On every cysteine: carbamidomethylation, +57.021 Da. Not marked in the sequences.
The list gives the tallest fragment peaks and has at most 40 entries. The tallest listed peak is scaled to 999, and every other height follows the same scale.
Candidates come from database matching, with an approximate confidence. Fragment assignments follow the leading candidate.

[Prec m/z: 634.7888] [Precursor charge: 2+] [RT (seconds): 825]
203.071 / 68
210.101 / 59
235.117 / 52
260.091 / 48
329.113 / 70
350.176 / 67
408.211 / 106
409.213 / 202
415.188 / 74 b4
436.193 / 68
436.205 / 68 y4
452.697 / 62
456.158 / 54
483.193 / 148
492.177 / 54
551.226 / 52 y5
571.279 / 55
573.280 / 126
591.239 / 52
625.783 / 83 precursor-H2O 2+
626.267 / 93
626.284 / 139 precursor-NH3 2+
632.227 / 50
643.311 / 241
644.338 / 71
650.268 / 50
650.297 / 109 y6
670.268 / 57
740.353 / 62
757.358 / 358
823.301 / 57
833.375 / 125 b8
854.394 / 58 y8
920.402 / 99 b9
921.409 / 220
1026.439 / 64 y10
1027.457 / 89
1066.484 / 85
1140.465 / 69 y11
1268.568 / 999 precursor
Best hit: KNGDGFVDSDSK [99%]
Modified residues: none
Elemental formula: C52H81N15O22
Calculated mass: 1267.5681 Da
Explained intensity: 42%
Bonds covered: 7 of 11
Order not shown by the fragments: G3-D4, G5-F6, D10-K12

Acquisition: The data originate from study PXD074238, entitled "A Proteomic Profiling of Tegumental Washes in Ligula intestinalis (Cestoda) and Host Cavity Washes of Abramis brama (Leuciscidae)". The sample: extract: PBS wash with protease inhibitors. Peptides were generated by digestion with trypsin. The mass spectrometer was timsTOF Pro.